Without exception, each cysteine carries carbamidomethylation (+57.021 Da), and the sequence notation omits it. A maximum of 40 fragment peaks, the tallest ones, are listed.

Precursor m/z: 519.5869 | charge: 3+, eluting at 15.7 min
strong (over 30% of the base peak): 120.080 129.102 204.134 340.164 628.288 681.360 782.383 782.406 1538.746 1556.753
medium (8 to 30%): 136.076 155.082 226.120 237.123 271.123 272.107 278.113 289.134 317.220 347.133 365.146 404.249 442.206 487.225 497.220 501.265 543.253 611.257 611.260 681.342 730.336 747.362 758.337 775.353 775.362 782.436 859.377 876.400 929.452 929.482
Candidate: CKPGANFTYNSIGK, 99%
Mods: only the fixed ones
Molecular formula: C68H105N19O21S
Monoisotopic mass: 1555.7453 Da
Intensity explained: 79%
Backbone bonds with an ion: 7 of 13
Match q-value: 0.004
Measured neutral mass: 1555.739 Da
Cleavage: one end was not made by the enzyme
Residues the ladder does not order: C1-K2, P3-N6, Y9-N10, G13-K14
Peak labels: 120.080 (imm(F)), 129.102 (y1-H2O), 136.076 (imm(Y)), 155.082 (internal PG), 204.134 (y2), 226.120 (internal PGA), 271.123 (b2-H2O), 272.107 (b2-NH3), 278.113 (internal YN), 289.134 (b2), 317.220 (y3), 340.164 (internal PGAN), 347.133 (internal YNS-H2O), 365.146 (internal YNS), 404.249 (y4), 487.225 (internal PGANF), 497.220 (b5-NH3), 501.265 (y5-NH3), 611.260 (b6-NH3), 628.288 (b6), 681.360 (y6), 747.362 (a7), 758.337 (b7-NH3), 775.353 (b7), 782.406 (y7), 859.377 (b8-NH3), 876.400 (b8), 929.482 (y8), 1556.753 (precursor)

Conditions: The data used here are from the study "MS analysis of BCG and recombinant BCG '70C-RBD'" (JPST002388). Conditions of this sample: organism: Mycobacterium bovis BCG; medium: Sauton medium; extract: SDS-PAGE gel band, in-gel trypsin digest. For digestion, trypsin was used. The instrument was TripleTOF 5600.